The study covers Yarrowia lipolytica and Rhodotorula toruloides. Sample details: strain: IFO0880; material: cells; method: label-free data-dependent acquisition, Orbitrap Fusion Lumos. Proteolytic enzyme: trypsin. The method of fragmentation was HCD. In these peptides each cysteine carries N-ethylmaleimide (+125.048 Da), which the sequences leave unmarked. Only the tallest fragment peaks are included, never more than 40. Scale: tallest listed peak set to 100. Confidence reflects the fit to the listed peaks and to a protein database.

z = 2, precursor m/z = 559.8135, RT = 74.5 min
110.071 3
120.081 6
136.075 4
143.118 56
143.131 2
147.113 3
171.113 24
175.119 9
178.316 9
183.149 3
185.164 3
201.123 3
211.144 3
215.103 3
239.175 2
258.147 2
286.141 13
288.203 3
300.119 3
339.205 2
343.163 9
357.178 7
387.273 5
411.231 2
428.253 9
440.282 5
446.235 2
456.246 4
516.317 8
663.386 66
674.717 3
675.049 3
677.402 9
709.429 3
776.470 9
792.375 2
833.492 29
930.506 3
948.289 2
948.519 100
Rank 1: AVDGIFQ(+0.98)VIR (almost certain, 99%)
Mass error: -0.6 ppm
Measured neutral mass: 1117.612 Da
Residues whose order the peaks leave open: A1-V2
Annotation:
110.071 3 ?
120.081 6 Imm-F
136.075 4 ?
143.118 56 a2
143.131 2 ?
147.113 3 ?
171.113 24 b2
175.119 9 y1
178.316 9 ?
183.149 3 ?
185.164 3 ?
201.123 3 ?
211.144 3 ?
215.103 3 internal VD
239.175 2 ?
258.147 2 a3
286.141 13 b3
288.203 3 y2
300.119 3 ?
339.205 2 ?
343.163 9 b4
357.178 7 ?
387.273 5 y3
411.231 2 ?
428.253 9 a5
440.282 5 ?
446.235 2 ?
456.246 4 b5
516.317 8 y4
663.386 66 y5
674.717 3 ?
675.049 3 ?
677.402 9 ?
709.429 3 ?
776.470 9 y6
792.375 2 ?
833.492 29 y7
930.506 3 y8-H2O
948.289 2 ?
948.519 100 y8